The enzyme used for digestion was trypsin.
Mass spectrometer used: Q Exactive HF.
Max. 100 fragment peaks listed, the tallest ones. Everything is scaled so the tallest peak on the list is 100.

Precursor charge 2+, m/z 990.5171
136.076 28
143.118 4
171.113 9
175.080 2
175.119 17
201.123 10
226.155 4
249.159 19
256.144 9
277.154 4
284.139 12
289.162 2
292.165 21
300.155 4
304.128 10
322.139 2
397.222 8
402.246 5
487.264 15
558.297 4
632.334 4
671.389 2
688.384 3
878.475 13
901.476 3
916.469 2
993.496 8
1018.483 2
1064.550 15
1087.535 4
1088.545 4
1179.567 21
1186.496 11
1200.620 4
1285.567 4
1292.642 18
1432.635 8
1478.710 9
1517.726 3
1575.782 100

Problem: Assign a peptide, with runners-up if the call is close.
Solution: {"IYKPWLDADFVTELGGR": 0.99}

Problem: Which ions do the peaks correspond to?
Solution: y1 = 175.119; y3 = 289.162; y4 = 402.246; y6 = 632.334; y8 = 878.475; y9 = 993.496; y10 = 1064.550; y11 = 1179.567; y12 = 1292.642; y14 = 1575.782; b2 = 277.154; b5 = 688.384; a2 = 249.159; internal LG-CO = 143.118; internal LG = 171.113; internal VT = 201.123; internal KP = 226.155; internal PW-CO = 256.144; internal PW = 284.139; internal YK = 292.165; internal LDA = 300.155; internal PWL = 397.222; imm. Y = 136.076

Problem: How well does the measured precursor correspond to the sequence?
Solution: The calculated m/z is 990.5149, so the error is +2.2 ppm.

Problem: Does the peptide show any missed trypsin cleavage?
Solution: Count: 0.